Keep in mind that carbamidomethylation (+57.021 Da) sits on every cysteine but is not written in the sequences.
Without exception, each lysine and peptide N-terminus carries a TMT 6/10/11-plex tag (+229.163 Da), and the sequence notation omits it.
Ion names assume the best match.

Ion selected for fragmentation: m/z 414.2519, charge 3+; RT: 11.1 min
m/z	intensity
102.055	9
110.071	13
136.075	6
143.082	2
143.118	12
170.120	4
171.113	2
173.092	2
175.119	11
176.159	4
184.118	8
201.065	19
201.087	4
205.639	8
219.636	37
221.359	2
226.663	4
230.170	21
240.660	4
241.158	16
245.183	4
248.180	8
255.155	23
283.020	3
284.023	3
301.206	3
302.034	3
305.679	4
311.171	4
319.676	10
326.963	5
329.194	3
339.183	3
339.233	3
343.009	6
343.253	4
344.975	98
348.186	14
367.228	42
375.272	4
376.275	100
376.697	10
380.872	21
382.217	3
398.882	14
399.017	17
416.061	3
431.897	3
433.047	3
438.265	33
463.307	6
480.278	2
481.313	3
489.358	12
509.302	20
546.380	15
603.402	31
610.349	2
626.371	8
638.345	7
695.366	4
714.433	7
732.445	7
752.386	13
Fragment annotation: immonium E 102.055; immonium H 110.071; internal AA 143.082; internal GI-CO 143.118; internal GI 171.113; internal AE-CO 173.092; b1^2+ 184.118; internal AE 201.087; b2^2+ 219.636; cleaved tag 230.170; y2^2+ 245.183; b3^2+ 255.155; b4^2+ 319.676; b5-H2O^2+ 339.183; a1 339.233; b5^2+ 348.186; b1 367.228; y1 376.275; b6^2+ 376.697; b2 438.265; y2 489.358; b3 509.302; y3 546.380; y4 603.402; a4 610.349; b4 638.345; b5 695.366; y5-H2O 714.433; y5 732.445; b6 752.386
Ranking:
* HAAEGGIK, 99%
Mods: only the fixed ones | Molecular formula: C49[13C]8H95N13[15N]2O15 | Error: -0.2 ppm | Cleavages seen: 7 of 7 | Precursor neutral mass: 1239.734 Da | Order not shown by the fragments: none

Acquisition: Origin (species): Oceanidesulfovibrio marinus. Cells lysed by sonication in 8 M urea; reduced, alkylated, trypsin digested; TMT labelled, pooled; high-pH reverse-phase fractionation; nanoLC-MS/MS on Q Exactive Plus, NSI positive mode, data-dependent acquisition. The sample: run type: fraction series; strain: CS1; material: cells. Digestion of the proteins employed trypsin. Mass spectrometer: Q Exactive Plus. Fragmentation method: HCD.